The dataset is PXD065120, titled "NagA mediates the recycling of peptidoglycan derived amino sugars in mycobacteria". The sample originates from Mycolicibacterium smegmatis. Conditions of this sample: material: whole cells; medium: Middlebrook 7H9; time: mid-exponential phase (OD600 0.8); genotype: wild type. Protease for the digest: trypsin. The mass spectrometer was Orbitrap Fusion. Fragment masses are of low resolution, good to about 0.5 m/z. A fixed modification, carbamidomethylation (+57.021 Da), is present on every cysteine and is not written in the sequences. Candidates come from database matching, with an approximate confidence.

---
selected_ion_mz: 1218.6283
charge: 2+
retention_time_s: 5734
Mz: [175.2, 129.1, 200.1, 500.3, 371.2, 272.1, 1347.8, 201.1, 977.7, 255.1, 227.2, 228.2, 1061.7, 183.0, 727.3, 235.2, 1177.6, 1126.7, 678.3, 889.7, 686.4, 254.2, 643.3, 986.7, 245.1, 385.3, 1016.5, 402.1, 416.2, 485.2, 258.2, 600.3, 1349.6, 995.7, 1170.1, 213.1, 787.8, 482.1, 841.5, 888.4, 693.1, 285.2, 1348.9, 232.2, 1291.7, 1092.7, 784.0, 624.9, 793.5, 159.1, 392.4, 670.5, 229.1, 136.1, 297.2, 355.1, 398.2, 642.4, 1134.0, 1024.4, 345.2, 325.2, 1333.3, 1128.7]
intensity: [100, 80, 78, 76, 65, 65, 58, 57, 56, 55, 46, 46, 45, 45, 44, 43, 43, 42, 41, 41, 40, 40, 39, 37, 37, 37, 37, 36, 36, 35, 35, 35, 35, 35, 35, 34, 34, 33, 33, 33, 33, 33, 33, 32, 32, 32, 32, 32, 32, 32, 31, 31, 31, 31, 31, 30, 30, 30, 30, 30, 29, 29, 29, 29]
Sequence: ALFDGGWDKVGLAEHLGGIPMPR, very strong
Modifications: none
Chemical formula: C111H170N30O30S
Theoretical neutral mass: 2435.2420 Da
Mass error: +0.0 ppm
Bond coverage: 10 of 22
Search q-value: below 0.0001
Protein: Broad-specificity linear acyl-CoA dehydrogenase FadE5 (fadE5, Q3L887)
Residues: 86-108
Organism: Mycolicibacterium smegmatis
Neutral mass: 2435.242 Da
Order taken from the database: A1-L2, F3-D4, G5-V10, G11-L12, A13-E14, H15-L16, G18-I19, P20-M21
Interpreted peaks:
159.1: imm W
175.2: y1
254.2: y2-H2O
272.1: y2
385.3: y3-H2O
500.3: y4
670.5: y6
727.3: y7
977.7: y9
995.7: y19²⁺
1126.7: y21²⁺
1128.7: b11-H2O
1177.6: y11
1347.8: y13
1348.9: y13 isotope